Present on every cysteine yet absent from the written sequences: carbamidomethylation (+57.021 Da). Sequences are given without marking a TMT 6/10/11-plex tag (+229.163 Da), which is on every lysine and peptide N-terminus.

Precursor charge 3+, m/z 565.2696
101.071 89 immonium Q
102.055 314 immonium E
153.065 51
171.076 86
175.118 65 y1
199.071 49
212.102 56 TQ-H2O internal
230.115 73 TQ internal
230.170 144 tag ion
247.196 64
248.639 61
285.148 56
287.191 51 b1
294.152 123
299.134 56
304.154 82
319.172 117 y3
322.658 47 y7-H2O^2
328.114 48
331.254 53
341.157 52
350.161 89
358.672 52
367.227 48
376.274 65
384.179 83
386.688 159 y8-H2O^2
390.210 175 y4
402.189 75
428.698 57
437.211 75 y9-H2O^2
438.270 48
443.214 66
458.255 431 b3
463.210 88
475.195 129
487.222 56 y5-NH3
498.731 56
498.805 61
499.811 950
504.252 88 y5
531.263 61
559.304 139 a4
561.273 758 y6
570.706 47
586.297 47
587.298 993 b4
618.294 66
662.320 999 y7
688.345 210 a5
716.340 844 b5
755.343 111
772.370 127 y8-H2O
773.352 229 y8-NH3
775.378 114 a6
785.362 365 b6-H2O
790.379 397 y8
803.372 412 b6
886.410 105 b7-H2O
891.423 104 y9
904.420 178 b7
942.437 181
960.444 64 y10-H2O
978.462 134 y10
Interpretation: GGNEESTQTGNAGSR [0.99]
Chemical formula: C62[13C]4H109N22[15N]O29
Monoisotopic mass: 1692.7866 Da
Precursor mass error: +0.2 ppm
Intensity explained: 72%
Cleavages seen: 12 of 14
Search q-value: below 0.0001
Residues whose order the peaks leave open: G2-N3, G13-S14

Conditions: Sampled organism(s): Felis catus. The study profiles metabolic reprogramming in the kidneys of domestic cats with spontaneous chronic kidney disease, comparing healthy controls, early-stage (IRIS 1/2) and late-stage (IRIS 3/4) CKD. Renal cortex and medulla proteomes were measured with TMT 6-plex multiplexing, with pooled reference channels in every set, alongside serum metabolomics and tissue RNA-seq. Enzyme used for proteolysis: trypsin. The instrument was Orbitrap Fusion Lumos.